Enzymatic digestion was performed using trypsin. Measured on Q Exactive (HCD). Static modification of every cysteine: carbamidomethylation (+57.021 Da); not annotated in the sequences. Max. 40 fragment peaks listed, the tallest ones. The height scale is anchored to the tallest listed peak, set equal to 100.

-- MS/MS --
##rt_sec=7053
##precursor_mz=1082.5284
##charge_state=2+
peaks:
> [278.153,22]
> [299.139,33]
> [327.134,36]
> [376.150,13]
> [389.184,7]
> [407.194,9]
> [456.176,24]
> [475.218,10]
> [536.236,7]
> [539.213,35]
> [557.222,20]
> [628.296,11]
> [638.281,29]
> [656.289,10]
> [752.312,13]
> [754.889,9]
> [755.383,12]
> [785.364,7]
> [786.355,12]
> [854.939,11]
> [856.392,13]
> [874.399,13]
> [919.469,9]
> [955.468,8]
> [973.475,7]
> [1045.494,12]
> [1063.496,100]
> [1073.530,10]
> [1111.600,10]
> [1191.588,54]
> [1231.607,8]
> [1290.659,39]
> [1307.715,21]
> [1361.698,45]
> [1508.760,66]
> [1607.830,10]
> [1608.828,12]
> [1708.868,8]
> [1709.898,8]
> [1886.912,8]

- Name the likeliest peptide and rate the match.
  YYETVFAVKPTLSEEEMK
Certainty: 99%

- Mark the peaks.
  y9 (1063.496); y13 (1508.760); y10 (1191.588); y12 (1361.698); y11 (1290.659); b2 (327.134); b4-H2O (539.213); a2 (299.139); b5-H2O (638.281); b3 (456.176); y2 (278.153); b4 (557.222); b7 (874.399); b7-H2O (856.392); y6 (752.312); y9-H2O (1045.494); y14 M+1 (1608.828); y15++ (854.939); a5 (628.296); y14 (1607.830); b5 (656.289); parent-H2O++ (1073.530); y13++ (754.889); y16++ (919.469); y3 (407.194); b16 (1886.912); y15 (1708.868); b8 (973.475); y4 (536.236); y3-H2O (389.184)

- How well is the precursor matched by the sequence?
  -1.1 ppm, based on a calculated m/z of 1082.5296.